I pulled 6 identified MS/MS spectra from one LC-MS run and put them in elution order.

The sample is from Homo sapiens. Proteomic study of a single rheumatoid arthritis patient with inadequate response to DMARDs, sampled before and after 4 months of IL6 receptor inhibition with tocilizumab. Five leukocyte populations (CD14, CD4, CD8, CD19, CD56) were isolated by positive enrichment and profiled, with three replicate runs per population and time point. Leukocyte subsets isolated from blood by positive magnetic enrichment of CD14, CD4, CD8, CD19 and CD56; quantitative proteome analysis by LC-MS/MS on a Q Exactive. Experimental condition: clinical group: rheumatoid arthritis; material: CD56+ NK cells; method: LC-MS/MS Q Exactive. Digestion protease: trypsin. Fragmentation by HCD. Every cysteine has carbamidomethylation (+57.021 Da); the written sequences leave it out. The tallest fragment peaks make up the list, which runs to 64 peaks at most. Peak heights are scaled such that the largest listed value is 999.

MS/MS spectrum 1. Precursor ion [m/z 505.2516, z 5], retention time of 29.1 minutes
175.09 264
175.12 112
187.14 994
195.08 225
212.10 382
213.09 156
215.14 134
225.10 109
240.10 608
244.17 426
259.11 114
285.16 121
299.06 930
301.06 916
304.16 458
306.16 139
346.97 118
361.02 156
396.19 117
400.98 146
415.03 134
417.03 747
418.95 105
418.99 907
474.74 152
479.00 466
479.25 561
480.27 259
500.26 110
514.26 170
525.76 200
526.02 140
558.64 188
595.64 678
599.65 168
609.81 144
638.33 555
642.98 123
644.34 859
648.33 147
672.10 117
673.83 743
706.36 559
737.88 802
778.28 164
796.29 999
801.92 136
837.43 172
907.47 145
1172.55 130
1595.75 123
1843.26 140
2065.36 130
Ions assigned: y1 at 175.12, y2 at 304.16, y7 2+ at 480.27, y10 2+ at 673.83, y11 2+ at 737.88, y12 2+ at 801.92, y13 2+ at 837.43, y15 3+ at 644.34, y16 3+ at 706.36, b2-H2O at 240.10
Call: EQFWEQAKKEEELRKEEER as its M+1 isotope
Probability correct: 90%
Formula: C109H169N31O38 | Protein: Drebrin (DBN1, Q16643)

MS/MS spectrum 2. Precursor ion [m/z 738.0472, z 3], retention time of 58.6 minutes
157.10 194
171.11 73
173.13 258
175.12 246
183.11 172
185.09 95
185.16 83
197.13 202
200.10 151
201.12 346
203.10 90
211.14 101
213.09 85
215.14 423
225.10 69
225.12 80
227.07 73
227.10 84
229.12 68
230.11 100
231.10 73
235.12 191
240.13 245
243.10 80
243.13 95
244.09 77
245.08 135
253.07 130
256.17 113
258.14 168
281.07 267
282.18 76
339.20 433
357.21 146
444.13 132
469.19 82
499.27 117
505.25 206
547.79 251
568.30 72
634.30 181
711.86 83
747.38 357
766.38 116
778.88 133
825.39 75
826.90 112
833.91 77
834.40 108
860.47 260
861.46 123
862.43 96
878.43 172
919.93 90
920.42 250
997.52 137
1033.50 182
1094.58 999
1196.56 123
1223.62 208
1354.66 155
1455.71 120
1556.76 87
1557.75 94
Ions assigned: y1 at 175.12, y4 at 505.25, y5 at 634.30, y6 at 747.38, y7 at 860.47, y8 at 997.52, y8 2+ at 499.27, y9 at 1094.58, y9 2+ at 547.79, y10 at 1223.62, y11 at 1354.66, y12 at 1455.71, y13 at 1556.76, y13 2+ at 778.88, y15 2+ at 878.43, b2 at 157.10, b3 at 256.17, b4 at 357.21, y14-H2O 2+ at 833.91, y14-NH3 2+ at 834.40, b4-H2O at 339.20, VA internal at 171.11, VT-CO internal at 173.13, VT-H2O internal at 183.11, TT-H2O internal at 185.09, AQ internal at 200.10, VT internal at 201.12, TT internal at 203.10, LE-CO internal at 215.14, LE-H2O internal at 225.12, EP internal at 227.10, QT internal at 230.11, PH internal at 235.12, GVT-H2O internal at 240.13, LE internal at 243.13, GVT internal at 258.14, y13 13C at 1557.75
Call: VGVTVAQTTMEPHLLEACVR as its M+1 isotope
Probability correct: 90%
Formula: C94H159N27O30S2 | Protein: Glutamine--tRNA ligase (QARS1, P47897)

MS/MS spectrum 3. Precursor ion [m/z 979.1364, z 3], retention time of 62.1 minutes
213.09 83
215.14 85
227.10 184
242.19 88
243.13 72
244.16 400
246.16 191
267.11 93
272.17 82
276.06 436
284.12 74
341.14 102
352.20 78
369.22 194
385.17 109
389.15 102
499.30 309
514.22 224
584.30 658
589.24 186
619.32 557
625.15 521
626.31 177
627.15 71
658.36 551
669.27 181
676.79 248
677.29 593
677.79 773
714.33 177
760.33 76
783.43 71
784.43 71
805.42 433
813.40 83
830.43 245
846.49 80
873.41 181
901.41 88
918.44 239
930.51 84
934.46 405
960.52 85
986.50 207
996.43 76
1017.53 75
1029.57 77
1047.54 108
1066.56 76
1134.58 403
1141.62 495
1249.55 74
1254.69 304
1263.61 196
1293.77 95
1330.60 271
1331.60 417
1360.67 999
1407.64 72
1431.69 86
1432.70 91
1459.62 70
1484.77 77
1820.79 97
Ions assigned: y2 at 246.16, y6 at 658.36, y7 at 805.42, y8 at 934.46, y9 at 1047.54, y10 at 1134.58, y11 at 1263.61, y12 at 1360.67, y13 at 1431.69, y16 at 1820.79, b2 at 276.06, b3 at 389.15, b6 at 760.33, b7 at 873.41, b8 at 986.50, APES internal at 385.17, y13 13C at 1432.70
Call: CDLKENLLKDNCAPESIEFPVSEAR as its M+1 isotope
Probability correct: 90%
Formula: C124H200N34O44S2 | Protein: Integrin beta-3 (ITGB3, P05106)

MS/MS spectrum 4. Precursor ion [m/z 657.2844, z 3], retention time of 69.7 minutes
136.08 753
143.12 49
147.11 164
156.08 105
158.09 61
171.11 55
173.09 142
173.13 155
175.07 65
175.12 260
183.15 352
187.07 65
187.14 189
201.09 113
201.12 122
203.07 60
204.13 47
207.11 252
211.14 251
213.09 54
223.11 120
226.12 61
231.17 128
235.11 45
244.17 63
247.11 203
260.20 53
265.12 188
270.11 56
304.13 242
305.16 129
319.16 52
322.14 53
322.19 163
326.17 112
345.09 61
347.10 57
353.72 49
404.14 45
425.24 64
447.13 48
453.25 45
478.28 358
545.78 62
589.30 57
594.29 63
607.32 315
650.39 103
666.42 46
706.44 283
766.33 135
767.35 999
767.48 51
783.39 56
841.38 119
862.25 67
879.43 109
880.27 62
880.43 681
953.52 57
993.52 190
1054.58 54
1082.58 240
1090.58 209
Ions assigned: y1 at 175.12, y2 at 322.19, y4 at 478.28, y5 at 607.32, y6 at 767.35, y7 at 880.43, y8 at 993.52, y9 at 1090.58, y9 2+ at 545.78, y10 2+ at 589.30, b2 at 203.07, b9 at 880.27, y1-NH3 at 158.09, y2-NH3 at 305.16, b3-H2O at 345.09, b9-H2O at 862.25, a2 at 175.07, CEG internal at 347.10, CNGD internal at 447.13
Call: DSCNGDSGSPLLCEGVFR
Probability correct: 99%
Formula: C79H124N24O31S2 | Precursor error: +0.4 ppm | Protein: Granzyme A (GZMA, P12544)

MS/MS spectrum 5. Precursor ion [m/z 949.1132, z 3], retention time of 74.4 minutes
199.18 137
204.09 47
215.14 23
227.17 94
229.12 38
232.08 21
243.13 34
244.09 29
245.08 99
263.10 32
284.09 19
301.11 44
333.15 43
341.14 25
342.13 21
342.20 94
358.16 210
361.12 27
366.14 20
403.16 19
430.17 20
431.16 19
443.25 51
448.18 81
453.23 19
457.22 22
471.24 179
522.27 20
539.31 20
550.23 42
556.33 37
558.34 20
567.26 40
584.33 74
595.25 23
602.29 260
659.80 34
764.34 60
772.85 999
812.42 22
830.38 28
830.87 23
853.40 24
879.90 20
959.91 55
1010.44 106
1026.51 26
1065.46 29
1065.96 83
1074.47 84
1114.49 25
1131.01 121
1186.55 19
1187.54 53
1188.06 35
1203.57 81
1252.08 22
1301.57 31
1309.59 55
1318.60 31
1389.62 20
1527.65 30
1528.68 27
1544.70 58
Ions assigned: y5 at 558.34, y9 2+ at 522.27, y10 at 1203.57, y10 2+ at 602.29, y11 at 1318.60, y11 2+ at 659.80, y13 at 1544.70, y13 2+ at 772.85, y15 2+ at 879.90, y16 2+ at 959.91, y17 2+ at 1010.44, y18 2+ at 1074.47, y19 2+ at 1131.01, y20 2+ at 1187.54, y21 2+ at 1252.08, y22 2+ at 1309.59, b2 at 227.17, b3 at 342.20, b4 at 471.24, b5 at 584.33, y9-NH3 at 1026.51, y10-NH3 at 1186.55, y11-NH3 at 1301.57, y13-NH3 2+ at 764.34, y18-H2O 2+ at 1065.46, y18-NH3 2+ at 1065.96, b4-H2O at 453.23, a2 at 199.18, a4 at 443.25, a5 at 556.33, EL-CO internal at 215.14, LD internal at 229.12, EL internal at 243.13, DE internal at 245.08, DPE internal at 342.13, LDE internal at 358.16
Call: ILDELLQTCVDPEDCPVCEVAGRR as its M+1 isotope
Probability correct: 90%
Formula: C117H194N34O42S3 | Protein: von Willebrand factor (VWF, P04275)

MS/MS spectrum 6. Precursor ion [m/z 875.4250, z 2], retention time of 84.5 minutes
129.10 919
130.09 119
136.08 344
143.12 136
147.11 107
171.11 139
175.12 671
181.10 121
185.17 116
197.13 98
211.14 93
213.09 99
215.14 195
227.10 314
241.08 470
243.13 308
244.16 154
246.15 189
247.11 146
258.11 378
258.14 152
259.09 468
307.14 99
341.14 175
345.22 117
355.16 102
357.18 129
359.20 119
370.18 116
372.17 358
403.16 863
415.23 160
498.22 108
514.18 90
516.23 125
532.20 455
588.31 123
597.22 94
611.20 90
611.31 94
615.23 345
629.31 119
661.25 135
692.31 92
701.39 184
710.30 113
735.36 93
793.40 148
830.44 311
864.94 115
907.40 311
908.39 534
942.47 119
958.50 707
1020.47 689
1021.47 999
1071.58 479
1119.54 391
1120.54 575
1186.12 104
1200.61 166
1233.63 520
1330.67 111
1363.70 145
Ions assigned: y1 at 175.12, y2 at 246.15, y3 at 345.22, y5 at 588.31, y6 at 701.39, y7 at 830.44, y8 at 958.50, y9 at 1071.58, y10 at 1200.61, b3-NH3 at 403.16, b4-NH3 at 532.20, b5-NH3 at 661.25, ELN internal at 357.18, EEI internal at 372.17, immonium Y at 136.08
Call: QYQEEIQELNEVAR as its M+1 isotope
Probability correct: 90%
Formula: C74H117N21O28 | Protein: FGFR1 oncogene partner 2 (FGFR1OP2, Q9NVK5)